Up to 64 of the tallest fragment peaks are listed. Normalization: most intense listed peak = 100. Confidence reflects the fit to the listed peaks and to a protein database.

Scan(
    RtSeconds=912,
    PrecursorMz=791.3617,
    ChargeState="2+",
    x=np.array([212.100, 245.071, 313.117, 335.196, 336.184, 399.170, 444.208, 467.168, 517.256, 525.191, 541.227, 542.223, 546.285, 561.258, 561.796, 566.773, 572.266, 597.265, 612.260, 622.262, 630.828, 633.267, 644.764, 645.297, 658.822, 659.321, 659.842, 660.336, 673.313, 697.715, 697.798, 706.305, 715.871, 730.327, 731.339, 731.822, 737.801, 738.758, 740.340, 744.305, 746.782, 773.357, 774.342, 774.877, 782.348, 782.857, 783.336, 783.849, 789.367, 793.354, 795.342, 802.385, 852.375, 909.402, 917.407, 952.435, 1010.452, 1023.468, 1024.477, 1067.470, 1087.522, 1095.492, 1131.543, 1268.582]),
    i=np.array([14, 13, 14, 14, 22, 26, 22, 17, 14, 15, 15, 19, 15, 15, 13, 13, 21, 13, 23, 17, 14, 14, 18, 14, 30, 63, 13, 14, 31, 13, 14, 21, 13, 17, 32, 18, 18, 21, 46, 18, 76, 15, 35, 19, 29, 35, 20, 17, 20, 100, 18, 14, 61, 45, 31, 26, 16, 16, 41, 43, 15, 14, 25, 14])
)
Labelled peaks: y9 at 852.375, y10 at 909.402, y11 at 1010.452, y12 at 1067.470, y15^2 at 706.305, b6 at 572.266, b7 at 673.313, b8 at 730.327, y15-NH3^2 at 697.798, b12-NH3 at 1095.492, precursor-H2O^2 at 782.348
Plausible peptides:
1. GLSQEGTGPPTSAGEGH (confidence 0.70)
2. something else (confidence 0.30)

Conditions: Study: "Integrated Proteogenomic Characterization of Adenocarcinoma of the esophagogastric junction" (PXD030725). The sample derives from Homo sapiens. Experimental condition: material: esophagogastric junction tissue. The digest was prepared with trypsin. Source instrument: autoflex.